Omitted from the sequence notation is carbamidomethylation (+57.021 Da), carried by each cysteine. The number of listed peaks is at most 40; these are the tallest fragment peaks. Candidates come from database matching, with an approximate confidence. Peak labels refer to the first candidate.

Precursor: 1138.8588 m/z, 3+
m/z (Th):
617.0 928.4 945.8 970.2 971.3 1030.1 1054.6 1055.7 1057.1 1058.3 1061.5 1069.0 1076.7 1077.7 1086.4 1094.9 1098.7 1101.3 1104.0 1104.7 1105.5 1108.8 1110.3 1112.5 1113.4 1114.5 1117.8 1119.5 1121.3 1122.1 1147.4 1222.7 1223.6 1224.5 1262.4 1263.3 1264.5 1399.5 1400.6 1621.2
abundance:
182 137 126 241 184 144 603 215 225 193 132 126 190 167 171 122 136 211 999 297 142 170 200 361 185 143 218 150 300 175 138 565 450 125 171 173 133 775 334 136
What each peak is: 617.0 -> b5, 928.4 -> y16++, 945.8 -> b16++, 970.2 -> b8, 971.3 -> b8 13C, 1076.7 -> b18++, 1147.4 -> y10, 1222.7 -> y21++, 1262.4 -> y11, 1399.5 -> y24++
Putative IDs:
1. DIEQMPQQPTYVQALFDFDPQEDGELGFR picked at isotope +1 (tentative, 55%)
Observed mass: 3413.555 Da (M+1 peak)

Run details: The proteins underwent trypsin digestion. These are CID spectra. MS2 resolution: low (0.5 m/z tolerance).